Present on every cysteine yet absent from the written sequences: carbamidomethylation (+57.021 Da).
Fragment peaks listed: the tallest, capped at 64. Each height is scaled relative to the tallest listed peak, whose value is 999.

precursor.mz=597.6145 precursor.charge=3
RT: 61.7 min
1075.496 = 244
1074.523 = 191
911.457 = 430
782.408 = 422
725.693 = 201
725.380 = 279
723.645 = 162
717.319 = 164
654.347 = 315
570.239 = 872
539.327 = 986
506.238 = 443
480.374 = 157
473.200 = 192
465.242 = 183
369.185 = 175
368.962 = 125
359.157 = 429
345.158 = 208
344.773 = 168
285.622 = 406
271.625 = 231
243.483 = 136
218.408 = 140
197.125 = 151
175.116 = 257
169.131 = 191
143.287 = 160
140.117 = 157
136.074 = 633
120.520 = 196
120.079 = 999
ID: RM(ox)EHFYEGADGPPLR, 0.98
Modifications: oxidation on M2; Calculated monoisotopic mass: 1789.8206 Da; Precursor mass error: +0.6 ppm; Explained intensity: 70%; Neutral mass: 1789.822 Da; Residues whose order the peaks leave open: R1-H4, G11-L14
Annotated peaks: [(175.116, "y1+"), (539.327, "y5+"), (654.347, "y6+"), (725.380, "y7+"), (782.408, "y8+"), (911.457, "y9+"), (1074.523, "y10+"), (570.239, "b4+"), (285.622, "b4++"), (717.319, "b5+"), (359.157, "b5++"), (369.185, "b3-CH4SO+"), (506.238, "b4-CH4SO+"), (120.079, "immonium F"), (136.074, "immonium Y")]

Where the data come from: Enzyme: trypsin. Spectra were recorded on Orbitrap Exploris 480 using HCD fragmentation.